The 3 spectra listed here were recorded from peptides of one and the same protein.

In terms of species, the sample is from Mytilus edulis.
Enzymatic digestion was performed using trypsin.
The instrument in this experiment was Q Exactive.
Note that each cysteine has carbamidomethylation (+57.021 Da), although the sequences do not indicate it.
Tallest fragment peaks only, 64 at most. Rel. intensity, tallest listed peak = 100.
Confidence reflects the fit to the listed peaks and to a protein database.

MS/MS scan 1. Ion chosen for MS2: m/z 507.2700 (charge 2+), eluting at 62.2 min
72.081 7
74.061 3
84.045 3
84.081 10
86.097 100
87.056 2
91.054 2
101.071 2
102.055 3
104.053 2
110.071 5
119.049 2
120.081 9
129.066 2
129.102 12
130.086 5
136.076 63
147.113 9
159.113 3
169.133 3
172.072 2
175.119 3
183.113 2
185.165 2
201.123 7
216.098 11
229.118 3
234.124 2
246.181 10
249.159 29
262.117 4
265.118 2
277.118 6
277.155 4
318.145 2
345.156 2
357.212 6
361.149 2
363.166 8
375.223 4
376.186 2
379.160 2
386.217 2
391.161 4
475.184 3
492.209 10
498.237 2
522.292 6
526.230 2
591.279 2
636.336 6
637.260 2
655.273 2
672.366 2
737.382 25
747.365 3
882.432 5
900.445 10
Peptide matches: {"IYTNFEVK": 0.99}
Labelled peaks:
L/I immonium 86.097
Y immonium 136.076
a(2) 249.159
y(6) 737.382
y(1)-H2O 129.102
internal TN 216.098
y(7) 900.445
y(2) 246.181
K-NH3 immonium 84.081
internal TNFE 492.209
y(1) 147.113
F immonium 120.081
internal TNF 363.166
V immonium 72.081
internal EV-CO 201.123
y(5) 636.336
internal FE 277.118
y(4) 522.292
y(3)-H2O 357.212
y(1)-NH3 130.086
y(7)-H2O 882.432
internal NFE 391.161
internal NF 262.117
b(2) 277.155
y(3) 375.223
E-H2O immonium 84.045
T immonium 74.061
E immonium 102.055
internal EV 229.118
internal NF-CO 234.124
internal FEV 376.186
internal YTN 379.160
N immonium 87.056
internal YTN-H2O 361.149
internal TNF-H2O 345.156
internal YT 265.118
internal YTNF 526.230

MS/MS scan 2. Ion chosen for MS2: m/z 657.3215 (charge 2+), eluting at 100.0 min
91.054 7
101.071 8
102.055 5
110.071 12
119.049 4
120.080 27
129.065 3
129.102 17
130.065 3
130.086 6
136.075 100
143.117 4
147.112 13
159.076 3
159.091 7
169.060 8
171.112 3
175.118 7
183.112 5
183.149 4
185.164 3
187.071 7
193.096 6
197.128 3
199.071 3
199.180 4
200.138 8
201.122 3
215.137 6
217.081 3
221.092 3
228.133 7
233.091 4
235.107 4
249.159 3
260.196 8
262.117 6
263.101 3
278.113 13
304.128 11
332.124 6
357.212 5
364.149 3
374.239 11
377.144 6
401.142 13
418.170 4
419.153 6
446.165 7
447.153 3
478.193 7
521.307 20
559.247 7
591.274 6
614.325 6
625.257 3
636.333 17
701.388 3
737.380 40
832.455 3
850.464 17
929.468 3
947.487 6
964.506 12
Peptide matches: {"EGYNLTDFNLK": 0.99}
Labelled peaks:
Y immonium 136.075
y(6) 737.380
F immonium 120.080
y(4) 521.307
y(1)-H2O 129.102
y(7) 850.464
y(5) 636.333
y(1) 147.112
internal YN 278.113
y(8) 964.506
y(3) 374.239
b(2)-H2O 169.060
y(2) 260.196
internal NL-CO 200.138
b(4)-H2O 446.165
b(2) 187.071
internal NL 228.133
internal TDFN 478.193
b(5)-H2O 559.247
internal GY-CO 193.096
internal LT 215.137
y(1)-NH3 130.086
y(8)-NH3 947.487
internal DFN 377.144
internal FN 262.117
b(3)-H2O 332.124
y(3)-NH3 357.212
a(1) 102.055
internal DF-CO 235.107
internal DF 263.101
internal TD-H2O 199.071
internal TDF 364.149
b(4)-NH3 447.153
a(2) 159.076
internal GY 221.092
internal TD 217.081
internal LT-H2O 197.128
y(7)-H2O 832.455

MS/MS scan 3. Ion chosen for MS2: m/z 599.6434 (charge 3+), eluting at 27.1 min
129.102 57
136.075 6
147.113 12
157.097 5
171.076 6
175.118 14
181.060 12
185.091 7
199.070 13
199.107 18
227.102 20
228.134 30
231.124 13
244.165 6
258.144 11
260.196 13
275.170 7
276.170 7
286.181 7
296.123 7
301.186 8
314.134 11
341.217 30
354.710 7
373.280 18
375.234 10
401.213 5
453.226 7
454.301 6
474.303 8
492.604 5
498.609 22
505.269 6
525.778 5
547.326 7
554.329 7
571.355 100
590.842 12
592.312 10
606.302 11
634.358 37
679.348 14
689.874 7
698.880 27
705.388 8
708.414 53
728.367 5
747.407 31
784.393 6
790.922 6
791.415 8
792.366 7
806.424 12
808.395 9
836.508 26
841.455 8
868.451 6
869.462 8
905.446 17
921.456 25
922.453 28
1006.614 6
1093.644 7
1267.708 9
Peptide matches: {"ESSPESSSGIKHPVTVR": 0.99}
Labelled peaks:
y(5) 571.355
y(6) 708.414
y(12)++ 634.358
y(14)++ 747.407
y(13)++ 698.880
y(7) 836.508
y(14)+++ 498.609
internal PE 227.102
internal PE-CO 199.107
y(1) 175.118
b(2)-H2O 199.070
y(11)++ 590.842
internal SPE 314.134
internal SGI 258.144
y(3) 375.234
y(12) 1267.708
y(4) 474.303
y(13)-H2O++ 689.874
y(10) 1093.644
internal SPE-H2O 296.123
y(10)++ 547.326
y(6)++ 354.710
internal SP 185.091
y(5)++ 286.181
y(5)-NH3 554.329
y(15)++ 790.922
y(9) 1006.614
internal SP-CO 157.097

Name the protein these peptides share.
L-2-hydroxyglutarate dehydrogenase, mitochondrial (MEDL_41068, A0A8S3TBA5).

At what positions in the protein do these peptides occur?
IYTNFEVK (153-160), ESSPESSSGIKHPVTVR (167-183), EGYNLTDFNLK (275-285).

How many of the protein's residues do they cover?
6% of the protein: 36 of 569 residues.